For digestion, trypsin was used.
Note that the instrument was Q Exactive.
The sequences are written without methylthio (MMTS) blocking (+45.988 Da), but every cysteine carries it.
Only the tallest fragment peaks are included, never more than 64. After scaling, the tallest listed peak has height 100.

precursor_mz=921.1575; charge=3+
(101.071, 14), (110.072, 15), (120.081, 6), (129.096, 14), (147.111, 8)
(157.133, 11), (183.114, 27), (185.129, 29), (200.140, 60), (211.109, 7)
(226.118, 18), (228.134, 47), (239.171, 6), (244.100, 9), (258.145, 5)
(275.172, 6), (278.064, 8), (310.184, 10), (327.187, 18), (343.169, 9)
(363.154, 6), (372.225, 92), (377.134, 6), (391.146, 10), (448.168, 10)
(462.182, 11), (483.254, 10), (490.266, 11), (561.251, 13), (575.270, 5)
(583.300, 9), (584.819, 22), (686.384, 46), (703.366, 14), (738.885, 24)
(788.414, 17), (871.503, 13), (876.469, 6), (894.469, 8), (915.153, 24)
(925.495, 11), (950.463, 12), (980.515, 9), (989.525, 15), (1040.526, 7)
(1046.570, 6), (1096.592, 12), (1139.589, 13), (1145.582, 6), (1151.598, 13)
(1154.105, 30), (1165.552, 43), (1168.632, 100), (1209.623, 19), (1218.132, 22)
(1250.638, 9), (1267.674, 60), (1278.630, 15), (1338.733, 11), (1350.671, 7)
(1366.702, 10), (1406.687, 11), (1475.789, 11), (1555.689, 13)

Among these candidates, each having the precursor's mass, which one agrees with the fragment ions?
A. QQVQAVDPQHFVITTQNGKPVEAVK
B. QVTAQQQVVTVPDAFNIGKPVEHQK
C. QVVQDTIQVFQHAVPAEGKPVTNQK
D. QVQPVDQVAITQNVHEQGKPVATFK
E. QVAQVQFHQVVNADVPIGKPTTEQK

Answer: C
Counting the matched b and y ions gives 2 for A, 5 for B, 16 for C, 4 for D and 6 for E.

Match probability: 98%
Marked peaks: {"147.111": "y1", "275.172": "y2", "490.266": "y4", "686.384": "y6", "871.503": "y8", "1168.632": "y11", "584.819": "y11++", "1338.733": "y13", "1475.789": "y14", "925.495": "y17++", "989.525": "y18++", "1096.592": "y20++", "1154.105": "y21++", "1218.132": "y22++", "1267.674": "y23++", "228.134": "b2", "258.145": "y2-NH3", "1151.598": "y11-NH3", "980.515": "y18-H2O++", "1145.582": "y21-NH3++", "1209.623": "y22-NH3++", "211.109": "b2-NH3", "894.469": "b8-H2O", "1406.687": "b12-NH3", "703.366": "b12-H2O++", "738.885": "b13-H2O++", "788.414": "b14-H2O++", "101.071": "a1", "200.140": "a2", "915.153": "p-H2O+++", "483.254": "PAEGK internal", "110.072": "H immonium", "120.081": "F immonium"}